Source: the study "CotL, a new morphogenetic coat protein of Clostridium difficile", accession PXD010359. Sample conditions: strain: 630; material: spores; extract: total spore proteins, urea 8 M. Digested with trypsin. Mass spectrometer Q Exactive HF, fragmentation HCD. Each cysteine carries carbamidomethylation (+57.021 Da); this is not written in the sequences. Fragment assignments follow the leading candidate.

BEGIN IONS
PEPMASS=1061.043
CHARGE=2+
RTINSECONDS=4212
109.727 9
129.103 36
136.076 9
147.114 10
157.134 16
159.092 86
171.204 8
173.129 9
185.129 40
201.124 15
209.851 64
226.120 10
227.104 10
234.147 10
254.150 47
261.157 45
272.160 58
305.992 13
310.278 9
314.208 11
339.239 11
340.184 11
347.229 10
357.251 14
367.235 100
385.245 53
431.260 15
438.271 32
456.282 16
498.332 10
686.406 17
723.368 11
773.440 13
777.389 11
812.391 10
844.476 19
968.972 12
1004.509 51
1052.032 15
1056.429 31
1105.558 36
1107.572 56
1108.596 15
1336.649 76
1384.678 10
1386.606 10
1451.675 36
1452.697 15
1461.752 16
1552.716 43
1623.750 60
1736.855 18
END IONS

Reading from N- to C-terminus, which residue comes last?
K = lysine.

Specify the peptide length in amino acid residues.
20 amino acid residues.

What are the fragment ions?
{"y1": 147.114, "y2": 261.157, "y4": 431.260, "y6": 723.368, "y9": 1107.572, "y12": 1336.649, "y13": 1451.675, "y14": 1552.716, "y15": 1623.750, "y15²⁺": 812.391, "y16": 1736.855, "y18²⁺": 968.972, "b2": 185.129, "b3": 272.160, "b4": 385.245, "b5": 498.332, "y1-H2O": 129.103, "b3-H2O": 254.150, "b4-H2O": 367.235, "a2": 157.134, "a4": 357.251, "parent-H2O²⁺": 1052.032, "int(IS-CO)": 173.129, "int(IS)": 201.124, "int(ISI)": 314.208, "Imm-Y": 136.076}

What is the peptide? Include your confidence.
1. AISILATN[Deamidated]GGDIRDYEGINK (confident)

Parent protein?
Alcohol dehydrogenase (CD630_30060, Q184J7), residues 104 to 123.

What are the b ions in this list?
b2, b3, b4 and b5.

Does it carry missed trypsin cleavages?
1, on the C-terminal side of R13.

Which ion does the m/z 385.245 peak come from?
Assignment for m/z 385.245: b4, i.e. the first 4 residues (AISI), charge 1+.